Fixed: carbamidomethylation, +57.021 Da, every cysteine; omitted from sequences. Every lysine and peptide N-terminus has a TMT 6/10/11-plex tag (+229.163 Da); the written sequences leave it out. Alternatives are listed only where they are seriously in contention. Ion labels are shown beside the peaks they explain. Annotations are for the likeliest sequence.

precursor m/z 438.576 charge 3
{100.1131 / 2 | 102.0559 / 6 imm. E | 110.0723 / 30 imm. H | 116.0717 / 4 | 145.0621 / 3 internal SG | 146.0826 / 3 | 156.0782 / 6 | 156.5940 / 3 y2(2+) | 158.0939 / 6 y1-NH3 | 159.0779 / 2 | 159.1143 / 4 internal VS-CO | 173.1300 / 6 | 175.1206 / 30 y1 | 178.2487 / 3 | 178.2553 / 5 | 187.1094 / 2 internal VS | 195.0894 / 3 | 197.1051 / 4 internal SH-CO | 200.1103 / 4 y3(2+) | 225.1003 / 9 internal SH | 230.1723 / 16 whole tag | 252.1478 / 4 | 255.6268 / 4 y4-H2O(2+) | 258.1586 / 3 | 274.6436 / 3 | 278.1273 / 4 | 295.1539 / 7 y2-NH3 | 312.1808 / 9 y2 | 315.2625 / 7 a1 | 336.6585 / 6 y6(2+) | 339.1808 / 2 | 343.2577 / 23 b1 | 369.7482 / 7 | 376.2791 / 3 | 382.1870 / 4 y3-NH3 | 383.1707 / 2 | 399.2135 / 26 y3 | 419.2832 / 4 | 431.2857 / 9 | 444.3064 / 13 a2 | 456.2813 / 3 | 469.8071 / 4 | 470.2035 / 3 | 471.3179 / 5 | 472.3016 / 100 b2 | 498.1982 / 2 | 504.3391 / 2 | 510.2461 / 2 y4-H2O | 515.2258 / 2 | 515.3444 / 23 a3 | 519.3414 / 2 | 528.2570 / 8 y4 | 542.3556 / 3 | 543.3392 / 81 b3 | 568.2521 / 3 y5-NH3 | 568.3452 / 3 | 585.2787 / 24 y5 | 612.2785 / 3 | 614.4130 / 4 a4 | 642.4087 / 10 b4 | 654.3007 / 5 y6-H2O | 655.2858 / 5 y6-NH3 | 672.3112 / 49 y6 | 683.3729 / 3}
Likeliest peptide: LQ(+0.98)AVSGESHR
Probability: 0.99
Not ruled out: nothing close
PTMs: deamidation on Q2 | Chemical formula: C52[13C]4H93N16[15N]O19 | Monoisotopic mass: 1312.6938 Da | Explained intensity: 82% | Bonds covered: 9 of 9 | Measured neutral mass: 1312.706 Da

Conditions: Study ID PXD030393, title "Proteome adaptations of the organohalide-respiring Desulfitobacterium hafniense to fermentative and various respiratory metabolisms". Species of origin: Desulfitobacterium hafniense DCB-2. Cleaved with trypsin. Fragment spectra were generated by HCD and measured on Orbitrap Fusion Lumos.